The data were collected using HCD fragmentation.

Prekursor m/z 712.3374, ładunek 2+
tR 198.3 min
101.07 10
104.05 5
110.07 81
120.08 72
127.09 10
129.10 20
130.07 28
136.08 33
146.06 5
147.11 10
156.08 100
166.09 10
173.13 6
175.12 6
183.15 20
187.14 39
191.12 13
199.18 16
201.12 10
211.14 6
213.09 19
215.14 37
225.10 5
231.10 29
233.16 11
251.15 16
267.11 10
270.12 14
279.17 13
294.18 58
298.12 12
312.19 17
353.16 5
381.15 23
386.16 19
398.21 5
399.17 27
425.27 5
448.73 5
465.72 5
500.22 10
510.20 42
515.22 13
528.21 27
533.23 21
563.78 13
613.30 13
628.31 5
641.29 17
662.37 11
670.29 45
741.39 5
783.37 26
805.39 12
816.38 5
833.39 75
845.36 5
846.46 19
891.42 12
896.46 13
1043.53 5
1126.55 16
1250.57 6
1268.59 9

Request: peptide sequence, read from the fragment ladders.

From precursor m/z 712.3374 and charge 2+, the neutral mass comes to 1422.660 Da.

y ladder from the C-terminus, baseline water + proton = 19.018:
y1 156.08: +137.06 = H
y3 386.16: +230.08 = maybe E + T; order not shown
y4 533.23: +147.07 = F
y5 670.29: +137.06 = H
y6 783.37: +113.08 = L/I
y7 896.46: +113.09 = L/I
y9 1126.55: +230.09 = maybe E + T, or M + V; order not shown
Last y -> MH+ (whole peptide): 297.12 = an open gap

The b series goes from the N-terminus, and its starting value is a proton (1.007):
b? 298.12: +297.11 = an open gap
b? 399.17: +101.05 = T
b? 528.21: +129.04 = E
b? 641.29: +113.08 = L/I
b? 891.42: +250.13 = maybe H + L/I; order not shown
b? 1268.59: +377.17 = an open gap
Step from the last b ion to MH+ less water: 137.07 = H

From these steps alone: [297.11 Da]TELLHF[230.08 Da]H. Each L may be isoleucine.

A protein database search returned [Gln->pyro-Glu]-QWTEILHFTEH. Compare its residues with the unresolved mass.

297.11 Da is [Gln->pyro-Glu]-QW, whose residues add up to 297.111.
230.08 Da is TE, whose residues add up to 230.090.
The peptide's calculated mass is 1422.657 Da.

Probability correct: 99%
Fragment matches:
101.07 imm Q
110.07 imm H
120.08 imm F
156.08 y1
213.09 internal-TE-18
231.10 internal-TE
251.15 internal-LH
267.11 y2-18
270.12 a2
298.12 b2
381.15 b3-18
386.16 y3
398.21 internal-LHF
399.17 b3
448.73 y7(2+)
510.20 b4-18
515.22 y4-18
528.21 b4
533.23 y4
563.78 y9(2+)
613.30 a5
641.29 b5
670.29 y5
783.37 y6
891.42 b7
896.46 y7
1126.55 y9
1250.57 b10-18
1268.59 b10